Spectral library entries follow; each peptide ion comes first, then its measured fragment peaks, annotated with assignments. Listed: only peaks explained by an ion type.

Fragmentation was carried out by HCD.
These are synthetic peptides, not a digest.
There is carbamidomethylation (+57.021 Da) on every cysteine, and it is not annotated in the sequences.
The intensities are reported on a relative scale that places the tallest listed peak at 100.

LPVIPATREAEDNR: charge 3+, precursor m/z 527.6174
112.087[2] "immonium R-NH3",
141.102[2] "int PA-CO",
158.093[1] "y1-NH3",
169.099[3] "int PA",
169.134[34] "int PV-CO",
175.119[6] "y1",
183.149[9] "a2",
197.128[44] "int PV",
211.144[14] "b2",
270.145[1] "int PAT",
272.135[9] "y2-NH3",
282.216[1] "a3",
289.162[71] "y2",
310.212[13] "b3",
395.300[2] "a4",
404.189[4] "y3",
423.295[1] "b4",
426.246[1] "int PATR",
495.731[2] "y8²⁺",
531.251[4] "y9²⁺",
570.773[3] "y10-H2O²⁺",
571.266[15] "y10-NH3²⁺",
579.778[100] "y10²⁺",
604.268[3] "y5",
627.318[2] "y11-H2O²⁺",
627.810[5] "y11-NH3²⁺",
636.320[46] "y11²⁺",
676.851[1] "y12-H2O²⁺",
677.344[2] "y12-NH3²⁺",
685.854[38] "y12²⁺",
725.871[1] "y13-NH3²⁺",
733.308[3] "y6",
734.383[19] "y13²⁺",
973.433[2] "y8-NH3",
1044.468[2] "y9-NH3",
1141.525[5] "y10-NH3"
Estimated probability: 99%